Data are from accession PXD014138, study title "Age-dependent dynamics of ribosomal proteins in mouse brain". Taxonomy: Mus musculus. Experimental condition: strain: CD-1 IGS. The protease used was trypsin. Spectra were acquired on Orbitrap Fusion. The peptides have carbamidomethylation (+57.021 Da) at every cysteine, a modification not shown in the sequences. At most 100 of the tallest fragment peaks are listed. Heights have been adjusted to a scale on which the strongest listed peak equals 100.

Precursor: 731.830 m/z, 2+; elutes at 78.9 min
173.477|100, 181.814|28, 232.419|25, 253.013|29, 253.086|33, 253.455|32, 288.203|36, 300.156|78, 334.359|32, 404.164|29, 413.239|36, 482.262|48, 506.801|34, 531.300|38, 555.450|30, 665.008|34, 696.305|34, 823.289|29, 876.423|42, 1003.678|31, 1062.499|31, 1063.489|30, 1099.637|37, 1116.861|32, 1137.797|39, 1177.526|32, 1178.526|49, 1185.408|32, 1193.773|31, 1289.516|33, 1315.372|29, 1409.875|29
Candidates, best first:
1. DGLDWCNAGWLR (90%)
Theoretical neutral mass: 1461.6459 Da; Explained intensity: 15%; Backbone bonds with an ion: 5 of 11; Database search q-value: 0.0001; Protein: Hyaluronan and proteoglycan link protein 4 (Hapln4, Q80WM4); Location: 205-216; Species: Mus musculus; Order not fixed by the main ion series: D1-L3, C6-A8, G9-W10, L11-R12
Annotation:
288.20  y2
531.30  y4
876.42  y7
1062.50  y8
1177.53  y9